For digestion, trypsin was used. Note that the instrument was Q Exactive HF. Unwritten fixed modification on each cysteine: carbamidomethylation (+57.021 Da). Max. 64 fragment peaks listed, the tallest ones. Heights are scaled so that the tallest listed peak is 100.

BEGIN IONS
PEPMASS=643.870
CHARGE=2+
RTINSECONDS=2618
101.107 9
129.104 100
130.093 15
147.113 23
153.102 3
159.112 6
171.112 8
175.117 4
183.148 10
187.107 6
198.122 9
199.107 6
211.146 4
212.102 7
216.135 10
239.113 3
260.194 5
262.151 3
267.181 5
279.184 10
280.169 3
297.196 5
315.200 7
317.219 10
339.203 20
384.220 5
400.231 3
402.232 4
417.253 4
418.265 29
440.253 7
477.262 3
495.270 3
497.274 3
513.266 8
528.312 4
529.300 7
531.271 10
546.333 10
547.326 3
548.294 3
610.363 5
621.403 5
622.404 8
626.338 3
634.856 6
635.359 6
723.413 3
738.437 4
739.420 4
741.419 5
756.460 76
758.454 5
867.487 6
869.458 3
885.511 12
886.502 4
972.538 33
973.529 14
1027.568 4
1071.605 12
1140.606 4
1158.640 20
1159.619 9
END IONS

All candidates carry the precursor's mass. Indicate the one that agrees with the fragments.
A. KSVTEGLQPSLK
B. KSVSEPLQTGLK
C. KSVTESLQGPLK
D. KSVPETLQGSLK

B, i.e. KSVSEPLQTGLK.

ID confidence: confident
Fragment assignments:
ion	m/z
y1-H2O	129.104
y7	756.460
y9	972.538
y4	418.265
y1	147.113
y11	1158.640
PLQ internal	339.203
y10	1071.605
y8	885.511
b2	216.135
b5	531.271
y5	546.333
y3	317.219
PL-CO internal	183.148
a1	101.107
b2-H2O	198.122
GL internal	171.112
b5-H2O	513.266
b3	315.200
PLQT internal	440.253
y5-NH3	529.300
prec-NH3++	635.359
SV-CO internal	159.112
SV internal	187.107
y8-H2O	867.487
b2-NH3	199.107
prec-H2O++	634.856
b7	741.419
y2	260.194
b4-H2O	384.220
b3-H2O	297.196
y5-H2O	528.312
y7-NH3	739.420
y7-H2O	738.437
PL internal	211.146
b4	402.232
b11	1140.606
PLQTG internal	497.274
b8	869.458
b7-H2O	723.413